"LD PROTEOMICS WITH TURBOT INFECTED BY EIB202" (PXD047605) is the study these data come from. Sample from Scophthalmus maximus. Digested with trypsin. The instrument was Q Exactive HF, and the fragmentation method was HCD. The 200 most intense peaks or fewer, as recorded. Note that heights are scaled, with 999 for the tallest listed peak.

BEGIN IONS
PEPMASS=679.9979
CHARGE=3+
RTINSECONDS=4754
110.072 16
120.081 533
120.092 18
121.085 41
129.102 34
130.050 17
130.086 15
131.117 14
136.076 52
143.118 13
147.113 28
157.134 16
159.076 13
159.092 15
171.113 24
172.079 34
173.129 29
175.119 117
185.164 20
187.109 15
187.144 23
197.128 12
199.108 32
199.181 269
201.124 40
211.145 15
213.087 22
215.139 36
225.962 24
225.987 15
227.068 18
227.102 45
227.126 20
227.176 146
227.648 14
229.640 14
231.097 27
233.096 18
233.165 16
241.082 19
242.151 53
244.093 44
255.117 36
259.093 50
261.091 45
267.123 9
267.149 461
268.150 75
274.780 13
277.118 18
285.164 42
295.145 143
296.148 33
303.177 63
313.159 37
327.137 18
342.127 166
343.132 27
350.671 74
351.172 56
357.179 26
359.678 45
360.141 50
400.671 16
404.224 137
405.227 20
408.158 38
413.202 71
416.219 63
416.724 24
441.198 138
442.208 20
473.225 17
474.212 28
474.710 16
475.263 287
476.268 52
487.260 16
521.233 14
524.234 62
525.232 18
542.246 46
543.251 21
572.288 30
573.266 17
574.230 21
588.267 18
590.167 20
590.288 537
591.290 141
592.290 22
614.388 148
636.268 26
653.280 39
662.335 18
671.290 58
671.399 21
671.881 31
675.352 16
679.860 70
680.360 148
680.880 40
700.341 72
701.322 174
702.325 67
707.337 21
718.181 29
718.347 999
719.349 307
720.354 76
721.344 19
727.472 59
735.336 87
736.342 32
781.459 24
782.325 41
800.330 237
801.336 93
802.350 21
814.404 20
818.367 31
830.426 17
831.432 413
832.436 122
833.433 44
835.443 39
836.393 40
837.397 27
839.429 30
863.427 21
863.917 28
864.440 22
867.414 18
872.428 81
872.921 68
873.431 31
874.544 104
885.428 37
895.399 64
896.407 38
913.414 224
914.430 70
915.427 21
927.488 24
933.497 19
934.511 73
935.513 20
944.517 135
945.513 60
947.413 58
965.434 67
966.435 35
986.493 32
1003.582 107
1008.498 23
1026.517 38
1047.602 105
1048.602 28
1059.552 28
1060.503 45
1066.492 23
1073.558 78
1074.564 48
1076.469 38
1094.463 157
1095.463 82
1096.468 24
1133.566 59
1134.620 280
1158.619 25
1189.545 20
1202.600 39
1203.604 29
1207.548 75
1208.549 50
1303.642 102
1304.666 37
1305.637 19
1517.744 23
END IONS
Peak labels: 175.119 (y1 +R) | 303.177 (y2 +Q) | 404.224 (y3 +T) | 475.263 (y4 +A) | 590.288 (y5 +D) | 718.347 (y6 +Q) | 359.678 (y6(2+)) | 831.432 (y7 +I) | 416.219 (y7(2+)) | 944.517 (y8 +L) | 1073.558 (y9 +E) | 1202.600 (y10 +E) | 1303.642 (y11 +T) | 1517.744 (y13 +DV) | 872.428 (y15(2+) +PE) | 295.145 (b2 +FF) | 521.233 (b4 +PE) | 636.268 (b5 +D) | 735.336 (b6 +V) | 965.434 (b8 +TE) | 1094.463 (b9 +E) | 1207.548 (b10 +L) | 573.266 (y5-NH3) | 700.341 (y6-H2O) | 701.322 (y6-NH3) | 350.671 (y6-H2O(2+)) | 814.404 (y7-NH3) | 927.488 (y8-NH3) | 863.427 (y15-H2O(2+)) | 863.917 (y15-NH3(2+)) | 818.367 (b7-H2O) | 947.413 (b8-H2O) | 1076.469 (b9-H2O) | 1189.545 (b10-H2O) | 267.149 (a2) | 707.337 (a6) | 173.129 (internal VT-CO) | 199.108 (internal PE-CO) | 199.181 (internal LI-CO) | 201.124 (internal VT) | 213.087 (internal TE-H2O) | 227.102 (internal PE) | 227.176 (internal LI) | 231.097 (internal TE) | 241.082 (internal EE-H2O) | 242.151 (internal IQ) | 244.093 (internal QD) | 259.093 (internal EE) | 342.127 (internal PED) | 357.179 (internal IQD) | 360.141 (internal TEE) | 441.198 (internal PEDV) | 473.225 (internal TEEL) | 542.246 (internal PEDVT) | 671.290 (internal PEDVTE) | 120.081 (F immonium) | 121.085 (F immonium M+1) | 268.150 (a2 M+1) | 296.148 (b2 M+1) | 343.132 (internal PED M+1) | 351.172 (y6-H2O(2+) M+1) | 405.227 (y3 M+1) | 416.724 (y7(2+) M+1) | 476.268 (y4 M+1) | 543.251 (internal PEDVT M+1) | 591.290 (y5 M+1) | 592.290 (y5 M+2) | 702.325 (y6-NH3 M+1) | 719.349 (y6 M+1) | 720.354 (y6 M+2) | 736.342 (b6 M+1) | 832.436 (y7 M+1) | 833.433 (y7 M+2) | 945.513 (y8 M+1) | 966.435 (b8 M+1) | 1074.564 (y9 M+1) | 1095.463 (b9 M+1) | 1096.468 (b9 M+2) | 1203.604 (y10 M+1) | 1208.549 (b10 M+1)
First choice: FFPEDVTEELIQDATQR
Confidence in the match: confident
Modifications: none
Formula: C90H136N22O32
Mass error: +1.4 ppm
Intensity explained: 67%
Cleavages seen: 14 of 16
Neutral mass: 2036.972 Da
Order taken from the database: P3-E4